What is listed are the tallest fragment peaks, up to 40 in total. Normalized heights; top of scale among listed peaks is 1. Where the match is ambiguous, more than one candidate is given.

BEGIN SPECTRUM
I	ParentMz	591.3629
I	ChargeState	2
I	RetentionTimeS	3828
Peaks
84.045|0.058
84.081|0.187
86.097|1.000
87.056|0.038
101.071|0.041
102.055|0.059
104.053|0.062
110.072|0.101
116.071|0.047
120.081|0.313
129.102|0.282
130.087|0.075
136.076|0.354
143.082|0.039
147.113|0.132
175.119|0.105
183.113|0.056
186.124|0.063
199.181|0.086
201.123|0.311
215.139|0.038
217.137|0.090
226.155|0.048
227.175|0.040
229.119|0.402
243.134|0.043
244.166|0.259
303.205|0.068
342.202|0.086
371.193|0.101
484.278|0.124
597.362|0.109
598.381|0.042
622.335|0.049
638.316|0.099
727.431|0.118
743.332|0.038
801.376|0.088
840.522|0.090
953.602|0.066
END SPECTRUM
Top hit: VEIIEQLIPK - 99%
Modifications: none
Formula: C55H96N12O16
Matched intensity: 67%
Cleavages seen: 5 of 9
Protein match: ATP synthase gamma chain (atpG, A0A1H4L7V5)
Precursor neutral mass: 1180.711 Da
Stretches of unproven order: V1-E2, E5-I8
Peaks accounted for: 86.10 -> imm. L/I, 229.12 -> b_2, 201.12 -> a_2, 129.10 -> y_1-H2O, 244.17 -> y_2, 84.08 -> imm. K-NH3, 147.11 -> y_1, 484.28 -> int(IIEQ), 727.43 -> y_6, 371.19 -> int(IEQ), 840.52 -> y_7, 199.18 -> int(II-CO), 342.20 -> b_3, 130.09 -> y_1-NH3, 953.60 -> y_8, 102.06 -> imm. E, 84.05 -> imm. E-H2O, 226.16 -> y_2-H2O, 243.13 -> int(EI), 101.07 -> imm. Q, 227.18 -> int(II), 215.14 -> int(EI-CO)

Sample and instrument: Sampled organism(s): Maribacter sp. MAR_2009_72. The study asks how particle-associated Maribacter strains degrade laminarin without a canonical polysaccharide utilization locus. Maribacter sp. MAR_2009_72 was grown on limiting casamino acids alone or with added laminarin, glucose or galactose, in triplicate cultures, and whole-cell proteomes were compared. Enzyme used for proteolysis: trypsin. Peptides were fragmented with HCD and the spectra were recorded on Q Exactive HF.